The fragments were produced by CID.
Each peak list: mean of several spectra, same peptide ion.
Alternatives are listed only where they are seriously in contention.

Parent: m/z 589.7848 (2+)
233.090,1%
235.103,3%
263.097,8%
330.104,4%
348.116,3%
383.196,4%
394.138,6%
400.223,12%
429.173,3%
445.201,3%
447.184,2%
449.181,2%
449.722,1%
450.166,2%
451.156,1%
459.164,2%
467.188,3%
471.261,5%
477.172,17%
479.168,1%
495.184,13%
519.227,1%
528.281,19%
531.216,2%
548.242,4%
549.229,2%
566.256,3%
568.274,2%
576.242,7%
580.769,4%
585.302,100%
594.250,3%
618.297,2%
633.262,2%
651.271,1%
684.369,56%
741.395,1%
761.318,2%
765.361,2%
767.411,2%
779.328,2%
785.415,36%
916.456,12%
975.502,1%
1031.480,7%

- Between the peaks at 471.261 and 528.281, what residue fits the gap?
  The gap amounts to 57.020; the matching residue is glycine (G) at residue mass 57.021.

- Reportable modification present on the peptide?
  The answer is no.

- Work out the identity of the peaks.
  400.223 [y_4], 471.261 [y_5 +A], 528.281 [y_6 +G], 585.302 [y_7 +G], 684.369 [y_8 +V], 785.415 [y_9 +T], 916.456 [y_10 +M], 1031.480 [y_11 +D], 263.097 [b_2 +FD], 394.138 [b_3 +M], 495.184 [b_4 +T], 594.250 [b_5 +V], 651.271 [b_6 +G], 779.328 [b_8 +GA], 383.196 [y_4-NH3], 568.274 [y_7-NH3], 767.411 [y_9-H2O], 449.722 [y_10-H2O^2], 477.172 [b_4-H2O], 576.242 [b_5-H2O], 633.262 [b_6-H2O], 761.318 [b_8-H2O], 235.103 [a_2], 467.188 [a_4], 566.256 [a_5], 580.769 [p-H2O^2], 233.090 [int(MT)], 330.104 [int(DMT-H2O)], 348.116 [int(DMT)], 447.184 [int(DMTV)]

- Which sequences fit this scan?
  FDMTVGGAPAGR
ID confidence: 0.99

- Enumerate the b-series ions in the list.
  b2, b3, b4, b5, b6 and b8.

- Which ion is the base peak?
  The peak at m/z 585.302 is y_7: the last 7 residues (GGAPAGR), charge 1+.

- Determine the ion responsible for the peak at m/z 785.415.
  Peak m/z 785.415 -> y_9: the last 9 residues (TVGGAPAGR), charge 1+.